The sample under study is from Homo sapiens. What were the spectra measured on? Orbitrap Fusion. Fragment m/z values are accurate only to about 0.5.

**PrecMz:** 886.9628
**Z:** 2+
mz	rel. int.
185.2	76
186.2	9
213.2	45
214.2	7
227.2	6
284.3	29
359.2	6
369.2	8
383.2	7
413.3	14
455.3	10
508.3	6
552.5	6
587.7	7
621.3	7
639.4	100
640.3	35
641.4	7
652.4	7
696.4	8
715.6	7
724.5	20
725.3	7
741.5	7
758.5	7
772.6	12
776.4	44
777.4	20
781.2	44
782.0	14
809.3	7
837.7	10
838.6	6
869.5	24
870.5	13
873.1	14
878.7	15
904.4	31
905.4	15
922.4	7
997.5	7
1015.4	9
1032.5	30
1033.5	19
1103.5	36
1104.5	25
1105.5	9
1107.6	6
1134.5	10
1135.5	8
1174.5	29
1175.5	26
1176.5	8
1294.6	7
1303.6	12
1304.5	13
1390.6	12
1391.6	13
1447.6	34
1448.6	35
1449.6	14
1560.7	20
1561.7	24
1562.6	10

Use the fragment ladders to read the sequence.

A precursor at m/z 886.9628 with charge 2+ means a neutral mass of 1771.911 Da.

Starting from water plus a proton (19.018), the y series reads from the C-terminus:
y2 284.3: +265.3 = a gap that could be H + K/Q
y3 413.3: +129.0 = E
y5 639.4: +226.1 = a gap that could be E + P, or L/I + L/I
y6 776.4: +137.0 = H
y7 904.4: +128.0 = K/Q
y8 1032.5: +128.1 = K/Q
y9 1103.5: +71.0 = A
y10 1174.5: +71.0 = A
y11 1303.6: +129.1 = E
y12 1390.6: +87.0 = S
y13 1447.6: +57.0 = G
y14 1560.7: +113.1 = L/I
The gap from the last y ion to the whole peptide (MH+) is 212.2, which corresponds to a gap that could be D + P, or L/I + V

b ions, from the N-terminus, starting at a proton (1.007):
b2 213.2: +212.2 = a gap that could be D + P, or L/I + V
b4 383.2: +170.0 = a gap that could be A + V, or G + L/I
b(n) 741.5: +358.3 = an unassigned stretch
b(n) 869.5: +128.0 = K/Q
b(n) 997.5: +128.0 = K/Q
b(n) 1134.5: +137.0 = H

Combined: [212.2 Da]LGSEAA(K/Q)(K/Q)H[226.1 Da]E[265.3 Da]. These steps give only the mass of each gap. Mass does not tell L from I, so L stands for either.

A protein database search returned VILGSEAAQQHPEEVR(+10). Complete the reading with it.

212.2: VI, 212.152 by calculation
226.1: PE, 226.095 by calculation
265.3: VR(+10), 265.178 by calculation
The whole peptide comes to 1771.909 Da, against 1771.911 measured.

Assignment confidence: 99%
Peak assignments: 639.4 -> y(5); 185.2 -> y(1) or a(2); 213.2 -> b(2); 781.2 -> y(14)++; 776.4 -> y(6); 1103.5 -> y(9); 1448.6 -> y(13) iso1; 640.3 -> y(5) iso1; 1447.6 -> y(13); 904.4 -> y(7); 1032.5 -> y(8); 1174.5 -> y(10); 284.3 -> y(2); 1175.5 -> y(10) iso1; 1104.5 -> y(9) iso1; 869.5 -> b(9); 1561.7 -> y(14) iso1; 1560.7 -> y(14); 724.5 -> y(13)++; 777.4 -> y(6) iso1; 1033.5 -> y(8) iso1; 905.4 -> y(7) iso1; 413.3 -> y(3); 870.5 -> b(9) iso1; 1391.6 -> y(12) iso1; 1303.6 -> y(11); 1390.6 -> y(12); 1134.5 -> b(11); 837.7 -> y(15)++; 1015.4 -> y(8)-NH3; 1135.5 -> b(11) iso1; 715.6 -> y(13)-H2O++; 587.7 -> y(10)++; 741.5 -> b(8); 758.5 -> y(6)-H2O; 383.2 -> b(4); 621.3 -> y(5)-H2O; 997.5 -> b(10); 552.5 -> y(9)++